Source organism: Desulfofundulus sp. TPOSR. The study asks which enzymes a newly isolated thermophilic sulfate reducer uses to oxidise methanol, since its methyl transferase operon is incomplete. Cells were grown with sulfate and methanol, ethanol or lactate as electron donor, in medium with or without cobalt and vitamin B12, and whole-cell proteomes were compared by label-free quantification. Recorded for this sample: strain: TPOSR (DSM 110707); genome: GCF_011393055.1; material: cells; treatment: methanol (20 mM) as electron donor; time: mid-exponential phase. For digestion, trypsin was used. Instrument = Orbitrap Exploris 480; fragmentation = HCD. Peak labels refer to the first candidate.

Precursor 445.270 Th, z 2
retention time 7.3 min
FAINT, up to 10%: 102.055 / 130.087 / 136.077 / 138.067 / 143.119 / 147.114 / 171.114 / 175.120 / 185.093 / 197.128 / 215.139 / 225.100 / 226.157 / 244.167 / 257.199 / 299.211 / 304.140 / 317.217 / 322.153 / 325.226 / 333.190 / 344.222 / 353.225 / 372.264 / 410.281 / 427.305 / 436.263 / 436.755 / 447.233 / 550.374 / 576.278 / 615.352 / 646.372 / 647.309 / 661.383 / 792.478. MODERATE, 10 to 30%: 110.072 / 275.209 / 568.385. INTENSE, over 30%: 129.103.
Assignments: 147.114 = y1, 244.167 = y2, 372.264 = y3, 568.385 = y5, 353.225 = y6 2+, 792.478 = y7, 185.093 = b2, 322.153 = b3, 646.372 = b6, 129.103 = y1-H2O, 130.087 = y1-NH3, 226.157 = y2-H2O, 304.140 = b3-H2O, 436.263 = parent-H2O 2+, 436.755 = parent-NH3 2+, 325.226 = PVK internal, 110.072 = H immonium
Possible identities:
1. PSHPVKPK - very high, 99%
Formula: C41H68N12O10; Theoretical neutral mass: 888.5181 Da; Share of listed intensity explained: 65%; Protein match: Uncharacterized protein involved in exopolysaccharide biosynthesis (SAMN02745219_03211, A0A1M6LQ02); Position in protein: 383-390; Observed mass: 888.525 Da; Residues the ladder does not order: P4-V5